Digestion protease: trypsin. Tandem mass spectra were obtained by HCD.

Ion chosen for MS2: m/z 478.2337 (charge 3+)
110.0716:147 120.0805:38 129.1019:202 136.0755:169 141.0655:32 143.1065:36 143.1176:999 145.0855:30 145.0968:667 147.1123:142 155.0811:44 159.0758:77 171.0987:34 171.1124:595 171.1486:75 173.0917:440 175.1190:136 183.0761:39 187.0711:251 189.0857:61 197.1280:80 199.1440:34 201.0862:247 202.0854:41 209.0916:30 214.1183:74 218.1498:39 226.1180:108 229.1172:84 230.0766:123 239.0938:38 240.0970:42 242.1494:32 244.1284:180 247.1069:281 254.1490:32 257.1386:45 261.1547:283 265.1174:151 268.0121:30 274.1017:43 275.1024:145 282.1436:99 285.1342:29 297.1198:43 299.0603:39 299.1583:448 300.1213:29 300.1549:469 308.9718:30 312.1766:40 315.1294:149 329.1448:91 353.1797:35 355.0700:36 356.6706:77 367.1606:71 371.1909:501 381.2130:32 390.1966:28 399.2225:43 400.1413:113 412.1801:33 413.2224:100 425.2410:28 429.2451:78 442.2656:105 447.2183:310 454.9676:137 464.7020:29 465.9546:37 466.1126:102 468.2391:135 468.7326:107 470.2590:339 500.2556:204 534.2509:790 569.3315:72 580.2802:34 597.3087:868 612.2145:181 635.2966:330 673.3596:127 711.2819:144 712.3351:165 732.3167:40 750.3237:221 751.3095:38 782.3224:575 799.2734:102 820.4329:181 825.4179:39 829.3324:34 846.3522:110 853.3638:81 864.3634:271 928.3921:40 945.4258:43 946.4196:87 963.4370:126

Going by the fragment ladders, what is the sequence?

Precursor neutral mass is 1431.679 Da (m/z 478.2337, charge state 3+).

From a start of water plus a proton (19.018), the y ions read from the C-terminal end:
y1 147.1123: +128.0945 = K
y2 261.1547: +114.0424 = N
y3 390.1966: +129.0419 = E
y4 447.2183: +57.0217 = G
y5 534.2509: +87.0326 = S
y6 635.2966: +101.0457 = T
y7 750.3237: +115.0271 = D
y8 864.3634: +114.0397 = N
y9 963.4370: +99.0736 = V
End of the y ladder to MH+: 469.25 = an unresolved gap

b ions read from the N-terminal end; the starting point is a proton (1.007):
b2 171.1124: +170.1051 = a gap that fits A + V, or G + L/I (order open)
b3 300.1549: +129.0425 = E
b4 371.1909: +71.0360 = A
b5 470.2590: +99.0681 = V
b6 569.3315: +99.0725 = V

Result: [170.1051]EAVVNDTSGENK, incomplete where a mass is shown.

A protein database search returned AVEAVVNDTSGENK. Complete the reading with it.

- AV: calculated 170.106, observed 170.1051
Total: 1431.684 Da calculated, 1431.679 Da from the precursor.

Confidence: 0.99
Explained peaks:
129.1019 → y1-H2O
143.1176 → a2
147.1123 → y1
159.0758 → int. GE-CO
171.1124 → b2
171.1486 → int. VV-CO
173.0917 → int. EA-CO
183.0761 → int. EA-H2O
187.0711 → int. GE
189.0857 → int. TS
199.1440 → int. VV
201.0862 → int. EA
214.1183 → int. VN
229.1172 → int. VE
230.0766 → int. ND
244.1284 → y2-NH3
261.1547 → y2
274.1017 → int. SGE
282.1436 → b3-H2O
300.1549 → b3
329.1448 → int. VND
353.1797 → b4-H2O
371.1909 → b4
390.1966 → y3
399.2225 → int. VEAV
442.2656 → a5
447.2183 → y4
470.2590 → b5
534.2509 → y5
569.3315 → b6
635.2966 → y6
732.3167 → y7-H2O
750.3237 → y7
846.3522 → y8-H2O
864.3634 → y8
945.4258 → y9-H2O
963.4370 → y9